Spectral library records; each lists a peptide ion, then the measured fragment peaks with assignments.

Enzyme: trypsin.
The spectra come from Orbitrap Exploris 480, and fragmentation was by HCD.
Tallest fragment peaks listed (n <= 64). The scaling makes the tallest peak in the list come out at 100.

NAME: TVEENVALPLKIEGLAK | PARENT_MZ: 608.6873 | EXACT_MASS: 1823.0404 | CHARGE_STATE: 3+
mz | INTENSITY [%] | annotation
----- | ----- | -----
101.071 | 6 | 
102.055 | 6 | imm(E)
110.071 | 4 | 
120.081 | 14 | 
129.102 | 16 | y1-18
130.087 | 4 | y1-17
136.075 | 5 | 
141.102 | 5 | 
143.118 | 5 | internal VA-28
147.113 | 8 | y1
157.134 | 3 | 
169.134 | 4 | 
171.113 | 5 | internal VA
173.129 | 100 | a2
175.119 | 7 | 
183.149 | 5 | 
197.128 | 5 | 
199.108 | 3 | 
201.123 | 33 | b2
214.120 | 3 | internal NV
215.139 | 13 | internal IE-28
217.137 | 5 | 
218.150 | 4 | y2
229.119 | 4 | internal VE
232.140 | 4 | 
243.134 | 8 | internal IE
285.155 | 4 | internal NVA
312.153 | 6 | b3-18
330.167 | 4 | b3
345.226 | 6 | 
355.123 | 5 | internal EEN-18
373.135 | 7 | internal EEN
383.229 | 7 | 
414.243 | 5 | 
454.195 | 4 | 
472.204 | 4 | internal VEEN
476.269 | 5 | 
484.813 | 6 | y9^2
487.261 | 11 | 
525.230 | 3 | 
531.326 | 5 | 
543.238 | 6 | 
576.869 | 4 | y11^2
586.254 | 7 | 
591.295 | 10 | 
646.351 | 9 | 
656.326 | 4 | 
657.293 | 17 | 
683.434 | 6 | y13^2
704.378 | 7 | 
747.944 | 6 | y14^2
751.470 | 4 | 
759.441 | 4 | 
803.965 | 4 | b15^2
805.423 | 19 | 
812.469 | 26 | y15^2
816.454 | 8 | 
817.446 | 4 | 
968.616 | 35 | y9
973.521 | 10 | 
975.521 | 8 | 
1081.696 | 7 | y10
1102.560 | 13 | 
1152.740 | 13 | y11
Match confidence: 99%